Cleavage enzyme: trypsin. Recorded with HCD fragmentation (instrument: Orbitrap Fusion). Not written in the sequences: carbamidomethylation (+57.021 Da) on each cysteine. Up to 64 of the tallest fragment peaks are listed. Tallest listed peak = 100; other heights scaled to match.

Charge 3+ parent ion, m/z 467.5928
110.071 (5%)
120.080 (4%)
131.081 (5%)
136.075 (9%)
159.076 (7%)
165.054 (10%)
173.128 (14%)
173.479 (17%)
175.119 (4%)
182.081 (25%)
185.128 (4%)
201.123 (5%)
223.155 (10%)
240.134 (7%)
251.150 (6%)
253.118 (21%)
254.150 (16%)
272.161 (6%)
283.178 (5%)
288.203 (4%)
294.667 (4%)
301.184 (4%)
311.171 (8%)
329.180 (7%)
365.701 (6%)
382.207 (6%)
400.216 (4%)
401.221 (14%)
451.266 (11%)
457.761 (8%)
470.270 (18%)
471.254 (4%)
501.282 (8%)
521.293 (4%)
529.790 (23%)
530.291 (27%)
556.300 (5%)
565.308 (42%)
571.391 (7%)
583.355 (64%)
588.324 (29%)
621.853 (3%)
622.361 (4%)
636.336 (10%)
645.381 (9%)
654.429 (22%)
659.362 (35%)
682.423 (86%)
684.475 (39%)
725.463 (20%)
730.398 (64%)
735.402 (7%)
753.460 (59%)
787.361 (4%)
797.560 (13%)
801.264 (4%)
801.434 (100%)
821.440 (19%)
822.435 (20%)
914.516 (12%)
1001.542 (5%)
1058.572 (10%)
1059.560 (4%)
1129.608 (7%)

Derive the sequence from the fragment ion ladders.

For the precursor at m/z 467.5928 in charge state 3+, the neutral mass is 1399.757 Da.

In the y series, reading runs from the C-terminus and begins at water plus a proton (19.018):
y1 175.119: +156.101 = R
y2 288.203: +113.084 = L/I
y3 451.266: +163.063 = Y
y4 588.324: +137.058 = H
y5 659.362: +71.038 = A
y6 730.398: +71.036 = A
y7 801.434: +71.036 = A
y8 914.516: +113.082 = L/I
y9 1001.542: +87.026 = S
y10 1058.572: +57.030 = G
y11 1129.608: +71.036 = A
Step from the final y ion to the whole peptide (MH+): 271.16 = an unassigned stretch

b-ion ladder, read starting at the N-terminus, from a single proton (1.007):
b2 159.076: +158.069 = maybe A + S, or G + T; order not shown
b3 272.161: +113.085 = L/I
b 400.216: +128.055 = maybe Q, or A + G; order not shown

The steps fix {158.069}LAGSLAAAHYLR, where a mass stands for residues that they leave open. Mass does not tell L from I, so L stands for either.

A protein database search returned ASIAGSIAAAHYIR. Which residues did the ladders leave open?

158.069: AS, 158.069 by calculation
Whole peptide: calculated 1399.757 Da, measured 1399.757.

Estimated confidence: high, 99%
Fragment matches: 175.119 is y1 | 288.203 is y2 | 451.266 is y3 | 588.324 is y4 | 294.667 is y4^2 | 659.362 is y5 | 730.398 is y6 | 365.701 is y6^2 | 801.434 is y7 | 401.221 is y7^2 | 914.516 is y8 | 457.761 is y8^2 | 1001.542 is y9 | 501.282 is y9^2 | 1058.572 is y10 | 529.790 is y10^2 | 1129.608 is y11 | 565.308 is y11^2 | 621.853 is y12^2 | 159.076 is b2 | 272.161 is b3 | 400.216 is b5 | 556.300 is y11-H2O^2 | 254.150 is b3-H2O | 382.207 is b5-H2O | 131.081 is a2 | 173.128 is int. SI-CO | 185.128 is int. IA | 201.123 is int. SI | 329.180 is int. SIAG | 110.071 is immonium H | 136.075 is immonium Y | 530.291 is y10^2 13C